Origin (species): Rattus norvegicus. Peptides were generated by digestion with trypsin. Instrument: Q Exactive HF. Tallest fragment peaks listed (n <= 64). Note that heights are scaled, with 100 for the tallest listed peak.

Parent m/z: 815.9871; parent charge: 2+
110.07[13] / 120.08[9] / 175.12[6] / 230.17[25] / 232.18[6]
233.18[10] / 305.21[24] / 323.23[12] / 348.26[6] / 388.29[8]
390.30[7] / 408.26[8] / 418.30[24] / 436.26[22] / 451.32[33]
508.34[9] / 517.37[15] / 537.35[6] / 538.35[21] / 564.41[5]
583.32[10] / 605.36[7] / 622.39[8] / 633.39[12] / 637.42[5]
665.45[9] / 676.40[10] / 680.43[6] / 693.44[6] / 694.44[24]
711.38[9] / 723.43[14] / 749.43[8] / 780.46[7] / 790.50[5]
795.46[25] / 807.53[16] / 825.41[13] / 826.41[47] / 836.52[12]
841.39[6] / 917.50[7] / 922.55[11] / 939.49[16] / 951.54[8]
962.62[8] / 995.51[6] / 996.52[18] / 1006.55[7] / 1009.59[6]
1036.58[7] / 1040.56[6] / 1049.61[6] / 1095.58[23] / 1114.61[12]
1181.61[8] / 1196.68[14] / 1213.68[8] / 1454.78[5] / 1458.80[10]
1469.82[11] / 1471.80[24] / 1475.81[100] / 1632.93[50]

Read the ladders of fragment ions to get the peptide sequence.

For precursor m/z 815.9871 and charge 2+: neutral mass 1629.960 Da.

y-ion ladder, read starting at the C-terminus, from H2O plus a proton (19.018):
y1 451.32: +432.30 = K(+304.21)
y2 508.34: +57.02 = G
y3 622.39: +114.05 = N
y4 723.43: +101.04 = T
y5 836.52: +113.09 = L/I
y6 951.54: +115.02 = D
y7 1114.61: +163.07 = Y
y8 1213.68: +99.07 = V
From the last y ion to the intact peptide (MH+): 417.29 = L/I with the terminal +304.21

In the b series, reading runs from the N-terminus and begins at a proton (1.007):
b1 418.30: +417.29 = L/I with the terminal +304.21
b2 517.37: +99.07 = V
b3 680.43: +163.06 = Y
b4 795.46: +115.03 = D
b6 1009.59: +214.13 = a gap that fits L/I + T (order open)
From the last b ion to the whole peptide (MH+ - H2O): 603.37 = residues left unassigned

[TMTpro]-LVYDITNGK[TMTpro] matches; calculated mass 1629.959 Da. These steps cannot tell L from I.

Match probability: 99%
Peak assignments: 305.21 -> whole tag, 390.30 -> a1, 418.30 -> b1, 451.32 -> y1, 508.34 -> y2, 517.37 -> b2, 605.36 -> y3-NH3, 622.39 -> y3, 680.43 -> b3, 723.43 -> y4, 795.46 -> b4, 836.52 -> y5, 951.54 -> y6, 1009.59 -> b6, 1114.61 -> y7, 1213.68 -> y8